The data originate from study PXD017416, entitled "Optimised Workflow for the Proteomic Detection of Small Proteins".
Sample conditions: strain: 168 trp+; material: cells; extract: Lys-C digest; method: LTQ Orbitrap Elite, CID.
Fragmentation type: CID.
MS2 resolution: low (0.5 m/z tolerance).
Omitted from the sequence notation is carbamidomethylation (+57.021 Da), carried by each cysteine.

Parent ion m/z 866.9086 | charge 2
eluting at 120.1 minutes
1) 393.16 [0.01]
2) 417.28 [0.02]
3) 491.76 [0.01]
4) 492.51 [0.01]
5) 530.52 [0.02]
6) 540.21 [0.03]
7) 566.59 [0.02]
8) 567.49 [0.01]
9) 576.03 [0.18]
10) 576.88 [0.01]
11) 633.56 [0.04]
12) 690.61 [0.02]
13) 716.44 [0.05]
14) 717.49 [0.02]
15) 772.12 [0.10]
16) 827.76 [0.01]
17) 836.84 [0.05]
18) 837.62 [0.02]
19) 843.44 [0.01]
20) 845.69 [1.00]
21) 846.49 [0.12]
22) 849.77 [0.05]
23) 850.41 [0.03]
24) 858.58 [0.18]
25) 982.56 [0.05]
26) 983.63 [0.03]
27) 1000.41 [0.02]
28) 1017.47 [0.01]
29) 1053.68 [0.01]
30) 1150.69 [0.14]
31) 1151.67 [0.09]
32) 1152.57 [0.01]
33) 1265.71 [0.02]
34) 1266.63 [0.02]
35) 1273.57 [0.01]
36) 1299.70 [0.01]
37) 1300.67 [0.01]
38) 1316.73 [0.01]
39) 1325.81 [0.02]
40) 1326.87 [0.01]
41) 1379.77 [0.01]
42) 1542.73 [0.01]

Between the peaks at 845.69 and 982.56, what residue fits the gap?
They sit 136.87 apart, and that matches histidine (H) (residue mass 137.06).

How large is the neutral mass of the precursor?
M = (m/z − 1.00728) × 2 = 1731.803 Da.

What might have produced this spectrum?
(carb)-FYNDPAHEWILER 0.85

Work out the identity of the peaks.
845.69 is y6, 576.03 is y9++, 1150.69 is y9, 772.12 is y12++, 1151.67 is y9 isotope, 982.56 is y7, 716.44 is y5, 633.56 is y10++, 983.63 is y7 isotope, 417.28 is y3, 717.49 is y5 isotope, 690.61 is y11++, 1017.47 is b8